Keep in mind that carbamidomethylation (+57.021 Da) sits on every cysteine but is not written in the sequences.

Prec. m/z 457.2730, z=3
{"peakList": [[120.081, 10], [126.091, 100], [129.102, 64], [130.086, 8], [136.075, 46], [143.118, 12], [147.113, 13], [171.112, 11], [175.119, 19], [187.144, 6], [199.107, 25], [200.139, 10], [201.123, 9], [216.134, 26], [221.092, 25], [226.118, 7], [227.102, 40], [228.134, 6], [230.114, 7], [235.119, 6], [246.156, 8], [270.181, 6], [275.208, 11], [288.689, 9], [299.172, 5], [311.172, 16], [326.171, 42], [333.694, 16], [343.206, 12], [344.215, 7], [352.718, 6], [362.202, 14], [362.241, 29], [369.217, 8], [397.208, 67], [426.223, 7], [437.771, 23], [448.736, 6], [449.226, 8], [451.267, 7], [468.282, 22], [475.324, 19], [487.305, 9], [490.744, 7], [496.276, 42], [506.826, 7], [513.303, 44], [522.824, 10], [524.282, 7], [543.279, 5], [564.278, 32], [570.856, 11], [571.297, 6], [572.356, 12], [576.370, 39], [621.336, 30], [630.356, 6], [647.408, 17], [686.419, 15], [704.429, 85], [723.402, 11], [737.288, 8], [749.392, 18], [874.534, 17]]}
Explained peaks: 147.113 = y1 +K, 275.208 = y2 +K, 362.241 = y3 +S, 475.324 = y4 +I, 576.370 = y5 +T, 288.689 = y5²⁺, 647.408 = y6 +A, 704.429 = y7 +G, 352.718 = y7²⁺, 874.534 = y8 +K(ac), 437.771 = y8²⁺, 487.305 = y9²⁺ +V, 522.824 = y10²⁺ +A, 572.356 = y11²⁺ +V, 227.102 = b2 +PE, 326.171 = b3 +V, 397.208 = b4 +A, 496.276 = b5 +V, 333.694 = b6²⁺ +K(ac), 723.402 = b7 +G, 362.202 = b7²⁺, 129.102 = y1-H2O, 130.086 = y1-NH3, 686.419 = y7-H2O, 199.107 = a2, 468.282 = a5, 451.267 = p-H2O³⁺, 171.112 = int. VA, 200.139 = int. K(ac)G-CO, 201.123 = int. IS, 216.134 = int. SK, 228.134 = int. K(ac)G, 230.114 = int. GAT, 270.181 = int. VK(ac), 299.172 = int. K(ac)GA, 126.091 = Imm-K(ac)-NH3, 143.118 = Imm-K(ac)
ID: PEVAVK(ac)GATISKK
Confidence in the match: 99%
Intensity explained: 70% | Bonds covered: 11 of 12 | Organism: Mus musculus

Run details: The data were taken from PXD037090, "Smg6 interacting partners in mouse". Taxonomy: Mus musculus. The protease here was trypsin. Tandem mass spectra were obtained on LTQ Orbitrap Elite by means of HCD fragmentation.